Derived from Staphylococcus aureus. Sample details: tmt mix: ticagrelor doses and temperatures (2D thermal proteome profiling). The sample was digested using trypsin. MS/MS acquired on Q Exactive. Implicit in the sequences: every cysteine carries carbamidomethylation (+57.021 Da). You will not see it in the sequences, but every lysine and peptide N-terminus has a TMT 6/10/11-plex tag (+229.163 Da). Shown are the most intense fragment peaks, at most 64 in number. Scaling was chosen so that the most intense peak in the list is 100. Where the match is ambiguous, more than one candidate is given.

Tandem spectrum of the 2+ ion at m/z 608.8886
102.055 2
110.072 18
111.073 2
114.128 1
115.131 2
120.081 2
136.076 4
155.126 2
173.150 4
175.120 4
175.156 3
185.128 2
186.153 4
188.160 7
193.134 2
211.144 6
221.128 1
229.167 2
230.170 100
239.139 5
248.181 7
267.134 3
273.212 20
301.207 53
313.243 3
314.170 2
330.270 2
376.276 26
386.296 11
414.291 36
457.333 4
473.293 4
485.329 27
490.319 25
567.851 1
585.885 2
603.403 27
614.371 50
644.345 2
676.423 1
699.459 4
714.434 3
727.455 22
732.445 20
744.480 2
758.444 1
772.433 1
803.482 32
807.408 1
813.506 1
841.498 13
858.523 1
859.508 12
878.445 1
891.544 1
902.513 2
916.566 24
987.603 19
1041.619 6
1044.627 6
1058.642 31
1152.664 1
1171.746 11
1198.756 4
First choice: ALAELNK (confidence 0.70); or AIAEINK (confidence 0.20)
The I/L forms fit the peaks equally well.
Annotated peaks, assuming the first:
E immonium	102.06
int. LA	185.13
cleaved tag	230.17
a1	273.21
b1	301.21
int. LAE	314.17
y1	376.28
a2	386.30
b2	414.29
a3	457.33
y2-NH3	473.29
b3	485.33
y2	490.32
y3	603.40
b4	614.37
a5	699.46
y4-H2O	714.43
b5	727.46
y4	732.45
y5	803.48
a6	813.51
b6	841.50
y6	916.57